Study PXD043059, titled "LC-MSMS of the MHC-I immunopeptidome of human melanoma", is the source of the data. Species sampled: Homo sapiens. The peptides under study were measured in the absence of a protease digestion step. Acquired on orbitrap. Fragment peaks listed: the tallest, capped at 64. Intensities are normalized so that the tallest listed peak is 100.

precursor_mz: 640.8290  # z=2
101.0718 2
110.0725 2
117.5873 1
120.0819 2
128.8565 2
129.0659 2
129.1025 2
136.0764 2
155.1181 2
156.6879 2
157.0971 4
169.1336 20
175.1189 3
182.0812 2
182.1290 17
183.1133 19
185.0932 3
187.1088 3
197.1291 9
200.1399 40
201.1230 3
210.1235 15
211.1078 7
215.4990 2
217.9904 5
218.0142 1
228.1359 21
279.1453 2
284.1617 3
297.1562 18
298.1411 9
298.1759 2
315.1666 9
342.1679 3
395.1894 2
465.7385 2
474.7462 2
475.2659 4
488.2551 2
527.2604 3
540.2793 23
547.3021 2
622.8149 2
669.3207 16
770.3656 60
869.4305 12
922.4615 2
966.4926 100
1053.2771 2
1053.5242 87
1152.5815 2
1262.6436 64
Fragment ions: 182.0812 = y1 +Y, 540.2793 = y4 +TRT, 669.3207 = y5 +E, 770.3656 = y6 +T, 869.4305 = y7 +V, 966.4926 = y8 +P, 1053.5242 = y9 +S, 527.2604 = y9++, 1152.5815 = y10 +V, 228.1359 = b2 +QV, 315.1666 = b3 +S, 474.7462 = y8-H2O++, 210.1235 = b2-H2O, 211.1078 = b2-NH3, 297.1562 = b3-H2O, 298.1411 = b3-NH3, 395.1894 = b4-NH3, 101.0718 = a1, 200.1399 = a2, 157.0971 = int SP-CO, 169.1336 = int PV-CO, 183.1133 = int VT-H2O, 185.0932 = int SP, 187.1088 = int VS, 197.1291 = int PV, 201.1230 = int VT, 284.1617 = int VSP, 298.1759 = int PVT, 136.0764 = Y immonium
Peptide candidates:
  QVSPVTETRTY, probability 0.99
Chemical formula: C55H89N15O20; Calculated monoisotopic mass: 1279.6408 Da; Bond coverage: 8 of 10; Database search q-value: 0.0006; Observed mass: 1279.643 Da